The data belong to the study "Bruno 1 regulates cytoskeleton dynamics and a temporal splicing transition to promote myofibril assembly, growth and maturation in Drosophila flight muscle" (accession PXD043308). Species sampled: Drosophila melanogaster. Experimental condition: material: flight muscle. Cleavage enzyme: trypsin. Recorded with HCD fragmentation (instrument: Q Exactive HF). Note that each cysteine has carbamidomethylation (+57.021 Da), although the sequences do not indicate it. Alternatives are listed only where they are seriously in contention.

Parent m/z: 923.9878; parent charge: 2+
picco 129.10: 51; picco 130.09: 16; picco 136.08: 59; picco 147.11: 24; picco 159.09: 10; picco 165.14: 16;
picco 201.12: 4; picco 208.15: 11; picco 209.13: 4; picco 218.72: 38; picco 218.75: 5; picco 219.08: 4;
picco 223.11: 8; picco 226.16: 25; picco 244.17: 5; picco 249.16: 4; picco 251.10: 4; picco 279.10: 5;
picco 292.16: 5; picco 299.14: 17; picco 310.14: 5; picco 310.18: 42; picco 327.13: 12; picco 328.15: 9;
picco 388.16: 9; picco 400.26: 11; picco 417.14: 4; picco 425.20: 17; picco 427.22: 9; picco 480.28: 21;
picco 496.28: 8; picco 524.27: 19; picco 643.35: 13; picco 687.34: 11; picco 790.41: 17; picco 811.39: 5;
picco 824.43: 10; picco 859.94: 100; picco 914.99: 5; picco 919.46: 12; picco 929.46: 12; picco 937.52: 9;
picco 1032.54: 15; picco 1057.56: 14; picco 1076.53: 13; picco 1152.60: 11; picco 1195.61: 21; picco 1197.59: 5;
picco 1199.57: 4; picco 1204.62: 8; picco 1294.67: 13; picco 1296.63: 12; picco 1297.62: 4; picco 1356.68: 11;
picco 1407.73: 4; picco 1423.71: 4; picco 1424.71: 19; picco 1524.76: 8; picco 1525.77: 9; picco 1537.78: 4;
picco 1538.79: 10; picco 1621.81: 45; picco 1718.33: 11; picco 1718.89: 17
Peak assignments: y1 = 147.11 | y2 = 310.18 | y4 = 480.28 | y5 = 643.35 | y6 = 790.41 | y7 = 919.46 | y8 = 1032.54 | y9 = 1195.61 | y10 = 1294.67 | y11 = 1423.71 | y12 = 1524.76 | y13 = 1621.81 | y14 = 1718.89 | y14++ = 859.94 | b2 = 226.16 | b9 = 1057.56 | b10 = 1204.62 | b12 = 1424.71 | b13 = 1537.78 | y1-H2O = 129.10 | y1-NH3 = 130.09 | y2-H2O = 292.16 | b2-H2O = 208.15 | b2-NH3 = 209.13 | precursor-H2O++ = 914.99 | int. PPTE = 425.20 | int. PTEV = 427.22 | int. PPTEV = 524.27 | int. PPTEVY = 687.34 | imm Y = 136.08 | y12 iso1 = 1525.77
Possible sequences:
1. KPPTEVYLEFYGLYK	very high, 99%
Modified residues: none; Elemental formula: C91H131N17O24; Calculated mass: 1845.9553 Da; Mass error: +3.1 ppm; Bond coverage: 14 of 14; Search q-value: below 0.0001; Source protein: Acyl-CoA binding protein 5 (Acbp5, Q9VSP9); Protein positions: 17-31; Taxon: Drosophila melanogaster; Order not fixed by the main ion series: none